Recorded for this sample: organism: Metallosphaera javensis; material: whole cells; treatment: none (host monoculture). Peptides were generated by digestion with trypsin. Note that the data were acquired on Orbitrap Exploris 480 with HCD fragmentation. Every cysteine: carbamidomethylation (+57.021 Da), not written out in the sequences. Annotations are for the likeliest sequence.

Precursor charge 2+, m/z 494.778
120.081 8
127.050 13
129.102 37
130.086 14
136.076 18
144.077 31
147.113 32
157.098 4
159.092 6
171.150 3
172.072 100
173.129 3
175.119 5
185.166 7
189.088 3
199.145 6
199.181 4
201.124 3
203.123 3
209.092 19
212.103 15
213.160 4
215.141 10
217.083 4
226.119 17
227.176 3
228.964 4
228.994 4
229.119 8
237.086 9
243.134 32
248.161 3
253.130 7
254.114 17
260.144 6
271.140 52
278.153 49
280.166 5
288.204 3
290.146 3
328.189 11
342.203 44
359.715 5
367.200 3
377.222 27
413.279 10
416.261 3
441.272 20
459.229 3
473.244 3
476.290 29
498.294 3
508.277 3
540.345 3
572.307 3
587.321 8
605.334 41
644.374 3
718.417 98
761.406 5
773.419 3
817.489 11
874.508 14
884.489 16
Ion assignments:
ion	m/z
y1-H2O	129.102
y1-NH3	130.086
a2	144.077
y1	147.113
int GV	157.098
int VV-CO	171.150
b2	172.072
int VL-CO	185.166
int VV	199.145
int EV-CO	201.124
int VL	213.160
int LE-CO	215.141
int EV	229.119
int LE	243.134
b3-H2O	253.130
b3-NH3	254.114
y2-H2O	260.144
b3	271.140
y2	278.153
int EVV	328.189
int VLE	342.203
y6^2+	359.715
b4-NH3	367.200
y3	377.222
int VLEV	441.272
int EVVM	459.229
y4	476.290
y5-H2O	587.321
y5	605.334
y6	718.417
y7	817.489
y8	874.508
Assignment: NGVLEVVMK
Confidence: 0.99
Modifications: none
Theoretical neutral mass: 987.5423 Da
Bond coverage: 8 of 8
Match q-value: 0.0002
Residues the ladder does not order: none